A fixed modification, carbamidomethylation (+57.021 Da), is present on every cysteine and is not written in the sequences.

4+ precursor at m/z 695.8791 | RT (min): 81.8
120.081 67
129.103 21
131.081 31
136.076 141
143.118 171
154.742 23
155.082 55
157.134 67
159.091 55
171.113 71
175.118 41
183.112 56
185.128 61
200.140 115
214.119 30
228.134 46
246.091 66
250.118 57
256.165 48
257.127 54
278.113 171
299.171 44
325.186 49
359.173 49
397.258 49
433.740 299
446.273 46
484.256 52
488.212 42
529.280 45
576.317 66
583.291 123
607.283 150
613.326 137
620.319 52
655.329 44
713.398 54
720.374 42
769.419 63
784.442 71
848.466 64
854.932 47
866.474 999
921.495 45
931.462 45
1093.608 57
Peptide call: GLMNIALAISAQQVNYNLPGVSEHLK
Chance of being right: 90%
Modified residues: none
Calculated monoisotopic mass: 2779.4691 Da
Precursor error: +6.5 ppm
Protein's organism: Mycobacterium tuberculosis
Precursor neutral mass: 2779.487 Da
Order taken from the database: G1-L2, M3-I5, A6-L7, I9-Y16, N17-L18, G20-V21, S22-E23, H24-K26
Labelled peaks:
- y3, 397.258
- y5, 613.326
- y7, 769.419
- y8, 866.474
- y8 2+, 433.740
- y10, 1093.608
- b2, 171.113
- b5, 529.280
- b7, 713.398
- b8, 784.442
- y1-H2O, 129.103
- y8-H2O, 848.466
- y11-NH3 2+, 620.319
- y15-NH3 2+, 854.932
- b6-NH3, 583.291
- a2, 143.118
- int. PG, 155.082
- int. IA-CO, 157.134
- int. IA, 185.128
- int. NI-CO, 200.140
- int. VN, 214.119
- int. NI, 228.134
- int. MN, 246.091
- int. NY-CO, 250.118
- int. ALA, 256.165
- int. QQ, 257.127
- int. NY, 278.113
- int. NIA, 299.171
- int. NLP, 325.186
- int. LMN, 359.173
- int. PGVSEH, 607.283
- imm. Y, 136.076

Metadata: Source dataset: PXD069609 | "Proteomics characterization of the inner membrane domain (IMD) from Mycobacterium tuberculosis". Source organism: Mycobacterium tuberculosis TBR27. The sample: material: inner membrane domain fraction; medium: Middlebrook 7H9 with OADC. The proteins were cleaved with trypsin. These spectra were measured on Q Exactive.